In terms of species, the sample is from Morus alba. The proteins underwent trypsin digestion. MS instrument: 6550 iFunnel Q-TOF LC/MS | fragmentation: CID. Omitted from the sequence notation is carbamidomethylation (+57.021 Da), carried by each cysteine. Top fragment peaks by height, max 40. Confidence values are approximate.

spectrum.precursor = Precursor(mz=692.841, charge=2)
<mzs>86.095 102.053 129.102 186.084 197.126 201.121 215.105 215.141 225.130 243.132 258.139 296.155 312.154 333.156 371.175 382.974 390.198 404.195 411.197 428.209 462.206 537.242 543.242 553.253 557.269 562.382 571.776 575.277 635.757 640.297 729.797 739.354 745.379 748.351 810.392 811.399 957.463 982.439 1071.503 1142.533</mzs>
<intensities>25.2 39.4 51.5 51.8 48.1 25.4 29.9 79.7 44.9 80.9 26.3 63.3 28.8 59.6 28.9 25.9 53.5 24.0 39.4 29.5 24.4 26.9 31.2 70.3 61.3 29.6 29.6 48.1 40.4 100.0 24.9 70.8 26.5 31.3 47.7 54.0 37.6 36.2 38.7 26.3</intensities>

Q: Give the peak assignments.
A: 86.10 is immonium L/I, 102.05 is a1, 129.10 is y1-18, 186.08 is int(AN), 215.14 is a2, 243.13 is b2, 296.16 is b3-18, 428.21 is b4, 553.25 is y4, 557.27 is b5-18, 571.78 is y10(2+), 575.28 is b5, 640.30 is y5, 739.35 is y6, 745.38 is b7, 810.39 is y7, 957.46 is y8, 1071.50 is y9, 1142.53 is y10

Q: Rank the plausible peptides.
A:
* EIANFAVSEYNK [near certain, 99%]

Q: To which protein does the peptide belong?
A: Cysteine proteinase inhibitor 5 (L484_004273, W9R7F6, Morus notabilis), residues 42 to 53.

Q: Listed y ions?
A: y4, y5, y6, y7, y8, y9 and y10.

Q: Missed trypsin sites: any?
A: Zero.